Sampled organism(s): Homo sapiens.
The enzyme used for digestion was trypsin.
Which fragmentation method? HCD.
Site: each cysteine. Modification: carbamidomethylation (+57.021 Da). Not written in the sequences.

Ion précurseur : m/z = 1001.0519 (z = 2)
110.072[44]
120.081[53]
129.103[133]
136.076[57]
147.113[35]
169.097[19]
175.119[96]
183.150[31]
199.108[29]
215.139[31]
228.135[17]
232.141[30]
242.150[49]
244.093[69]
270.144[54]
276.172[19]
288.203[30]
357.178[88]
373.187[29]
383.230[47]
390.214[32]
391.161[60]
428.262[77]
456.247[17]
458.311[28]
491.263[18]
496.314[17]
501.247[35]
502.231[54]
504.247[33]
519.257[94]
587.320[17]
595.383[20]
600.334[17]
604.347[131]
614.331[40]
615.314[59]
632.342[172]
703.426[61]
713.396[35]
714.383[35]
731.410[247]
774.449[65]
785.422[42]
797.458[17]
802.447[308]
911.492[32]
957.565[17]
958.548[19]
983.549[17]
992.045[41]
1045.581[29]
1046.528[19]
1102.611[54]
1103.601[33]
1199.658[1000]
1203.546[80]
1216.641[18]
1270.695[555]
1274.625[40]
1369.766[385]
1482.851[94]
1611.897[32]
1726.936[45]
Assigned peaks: y11+ (1199.658), y13+ (1369.766), b7+ (802.447), b6+ (731.410), b5+ (632.342), a5+ (604.347), y1+ (175.119), y14+ (1482.851), b4+ (519.257), int NEI (357.178), int NE (244.093), a7+ (774.449), int FNE (391.161), b5-NH3+ (615.314), y10+ (1102.611), b4-NH3+ (502.231), imm(F) (120.081), b7-NH3+ (785.422), prec-H2O++ (992.045), b5-H2O+ (614.331), b4-H2O+ (501.247), b6-H2O+ (713.396), b6-NH3+ (714.383), int FNEI (504.247), b3+ (390.214), y15+ (1611.897), y2+ (288.203), y9+ (1045.581), b3-NH3+ (373.187), y4+ (458.311), int AP (169.097), b2+ (276.172), y8+ (958.548), a4+ (491.263), y11++ (600.334), int NEIV (456.247), int VQ (228.135)
Best match: KFNEIVAPGSVQCLAVLR (confidence 0.99)
Mods: only the fixed ones
Calculated monoisotopic mass: 2000.0877 Da
Precursor error: +0.8 ppm
Bonds covered: 12 of 17
Source protein: Serine/threonine-protein kinase MRCK beta (CDC42BPB, Q9Y5S2)
Location: 1366-1383
Precursor neutral mass: 2000.089 Da
Residues whose order the peaks leave open: K1-F2, V11-L14, A15-V16